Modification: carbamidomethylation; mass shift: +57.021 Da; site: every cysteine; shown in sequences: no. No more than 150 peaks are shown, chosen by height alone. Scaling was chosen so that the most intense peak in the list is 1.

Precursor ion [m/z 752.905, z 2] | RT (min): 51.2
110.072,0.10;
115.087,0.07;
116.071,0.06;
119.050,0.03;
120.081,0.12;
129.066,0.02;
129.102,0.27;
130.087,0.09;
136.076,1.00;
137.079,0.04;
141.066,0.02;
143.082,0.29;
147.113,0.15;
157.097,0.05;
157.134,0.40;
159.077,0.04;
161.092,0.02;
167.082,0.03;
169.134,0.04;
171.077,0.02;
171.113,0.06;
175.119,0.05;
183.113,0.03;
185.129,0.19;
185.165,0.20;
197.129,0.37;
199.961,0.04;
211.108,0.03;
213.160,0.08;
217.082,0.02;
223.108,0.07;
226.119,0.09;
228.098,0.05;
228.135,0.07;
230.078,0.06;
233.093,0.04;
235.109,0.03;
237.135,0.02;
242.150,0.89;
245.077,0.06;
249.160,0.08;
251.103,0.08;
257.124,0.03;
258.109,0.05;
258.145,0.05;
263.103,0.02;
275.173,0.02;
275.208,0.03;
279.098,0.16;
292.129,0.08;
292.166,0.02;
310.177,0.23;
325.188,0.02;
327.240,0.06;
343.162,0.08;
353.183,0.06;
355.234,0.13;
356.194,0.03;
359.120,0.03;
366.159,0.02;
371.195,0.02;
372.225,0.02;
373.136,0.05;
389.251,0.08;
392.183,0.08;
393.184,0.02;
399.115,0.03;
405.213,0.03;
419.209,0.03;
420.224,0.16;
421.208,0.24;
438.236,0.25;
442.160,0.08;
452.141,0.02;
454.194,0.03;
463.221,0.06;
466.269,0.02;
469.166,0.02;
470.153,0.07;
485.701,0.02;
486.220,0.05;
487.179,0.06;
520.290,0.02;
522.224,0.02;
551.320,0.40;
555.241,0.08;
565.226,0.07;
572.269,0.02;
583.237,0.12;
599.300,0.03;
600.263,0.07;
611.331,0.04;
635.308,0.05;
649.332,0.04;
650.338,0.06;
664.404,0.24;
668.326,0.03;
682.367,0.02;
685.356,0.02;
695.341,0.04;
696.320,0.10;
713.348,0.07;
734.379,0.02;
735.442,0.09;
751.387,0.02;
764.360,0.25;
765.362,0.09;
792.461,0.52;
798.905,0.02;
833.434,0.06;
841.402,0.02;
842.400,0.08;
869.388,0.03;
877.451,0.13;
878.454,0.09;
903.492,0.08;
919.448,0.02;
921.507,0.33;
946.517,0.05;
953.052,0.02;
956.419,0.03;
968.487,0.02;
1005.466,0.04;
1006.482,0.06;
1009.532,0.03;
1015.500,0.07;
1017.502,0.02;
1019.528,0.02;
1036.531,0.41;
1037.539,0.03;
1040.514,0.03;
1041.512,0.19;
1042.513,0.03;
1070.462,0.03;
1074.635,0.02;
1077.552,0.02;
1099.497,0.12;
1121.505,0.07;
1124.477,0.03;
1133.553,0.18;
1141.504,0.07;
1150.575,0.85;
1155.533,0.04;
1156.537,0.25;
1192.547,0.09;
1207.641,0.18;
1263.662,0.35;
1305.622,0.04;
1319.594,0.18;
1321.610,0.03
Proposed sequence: AAVINDEGALLQYK (high, 99%)
Elemental formula: C67H109N17O22
Calculated monoisotopic mass: 1503.7933 Da
Bonds covered: 12 of 13
Protein: Carbohydrate kinase, FGGY family protein (FUT82_04330, A0A0B7GVZ8)
Location: 17-30
Order taken from the database: none
Annotated peaks: 136.076 imm Y; 242.150 b3; 1150.575 y10; 792.461 y7; 1036.531 y9; 551.320 y4; 1263.662 y11; 921.507 y8; 143.082 b2; 129.102 y1-H2O; 438.236 y3; 664.404 y5; 421.208 y3-NH3; 310.177 y2; 185.165 internal VI-CO; 1133.553 y10-NH3; 420.224 y3-H2O; 147.113 y1; 355.234 b4; 696.320 b7-NH3; 130.087 y1-NH3; 735.442 y6; 343.162 internal IND; 292.129 internal QY; 903.492 y8-H2O; 213.160 internal VI; 228.135 internal IN; 713.348 b7; 115.087 a2; 327.240 a4; 230.078 internal ND; 245.077 internal DE; 171.113 internal AV; 373.136 internal DEGA; 258.109 internal EGA; 137.079 imm Y iso1; 695.341 b7-H2O; 1037.539 y9 iso1; 359.120 internal NDE; 405.213 internal LQY; 292.166 y2-H2O; 217.082 internal DE-CO; 129.066 internal GA; 841.402 b9; 371.195 internal EGAL; 685.356 a7
Probable co-eluting peptide: ALYDYIDEMNKK (2+, m/z 751.86): 185.129 b2; 275.208 y2; 389.251 y3; 463.221 b4; 520.290 y4; 649.332 y5; 764.360 y6; 877.451 y7; 1040.514 y8; 1155.533 y9

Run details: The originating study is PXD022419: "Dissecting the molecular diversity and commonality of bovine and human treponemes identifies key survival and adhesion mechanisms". Protein cleavage by trypsin. The data come from Q Exactive.